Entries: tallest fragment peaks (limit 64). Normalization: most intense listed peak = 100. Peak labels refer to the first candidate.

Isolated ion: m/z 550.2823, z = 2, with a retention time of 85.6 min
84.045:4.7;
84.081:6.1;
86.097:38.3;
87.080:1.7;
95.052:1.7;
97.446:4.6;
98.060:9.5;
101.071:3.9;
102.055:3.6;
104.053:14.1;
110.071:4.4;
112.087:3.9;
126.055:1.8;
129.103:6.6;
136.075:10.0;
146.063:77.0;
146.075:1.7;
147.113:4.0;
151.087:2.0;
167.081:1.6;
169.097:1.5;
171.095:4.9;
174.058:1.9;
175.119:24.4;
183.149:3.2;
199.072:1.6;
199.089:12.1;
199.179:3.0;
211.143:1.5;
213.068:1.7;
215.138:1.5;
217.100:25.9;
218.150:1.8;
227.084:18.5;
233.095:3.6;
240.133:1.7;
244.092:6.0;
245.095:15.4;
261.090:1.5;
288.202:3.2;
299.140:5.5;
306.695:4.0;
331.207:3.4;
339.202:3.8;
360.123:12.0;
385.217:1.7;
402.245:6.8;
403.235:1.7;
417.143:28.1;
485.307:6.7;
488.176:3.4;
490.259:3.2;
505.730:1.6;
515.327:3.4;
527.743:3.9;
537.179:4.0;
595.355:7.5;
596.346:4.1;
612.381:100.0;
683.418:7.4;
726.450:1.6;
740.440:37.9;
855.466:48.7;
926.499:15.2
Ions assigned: 86.10 is L/I immonium, 104.05 is M immonium, 112.09 is R-NH3 immonium, 146.06 is a(1), 169.10 is int. AP, 174.06 is b(1), 175.12 is y(1), 183.15 is int. PL-CO, 211.14 is int. PL, 217.10 is a(2), 227.08 is b(2)-H2O, 244.09 is int. ADG, 245.10 is b(2), 306.70 is y(6)^2, 331.21 is y(3), 339.20 is int. GAPL, 360.12 is b(3), 385.22 is y(4)-NH3, 402.25 is y(4), 417.14 is b(4), 488.18 is b(5), 515.33 is y(5), 595.36 is y(6)-NH3, 612.38 is y(6), 683.42 is y(7), 740.44 is y(8), 855.47 is y(9), 926.50 is y(10)
First choice: [Delta:H(2)C(2)]-M[Oxidation]ADGAPLAGVR [90%]
Mods: an acetaldehyde adduct on the N-terminus and oxidation on M1; Precursor error: +0.8 ppm; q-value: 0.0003; Taxon: Mus musculus; Neutral mass: 1098.550 Da

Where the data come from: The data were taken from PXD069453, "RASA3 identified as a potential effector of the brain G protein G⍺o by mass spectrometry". The sample under study is from Mus musculus. Sample conditions: material: whole brain lysate immunoprecipitate; treatment: anti-Gαo IP, GDP; dose: 100 µM nucleotide; extract: gel plug in-gel tryptic digest. Enzymatic digestion was performed using trypsin. Mass spectrometer Q Exactive Plus, fragmentation HCD.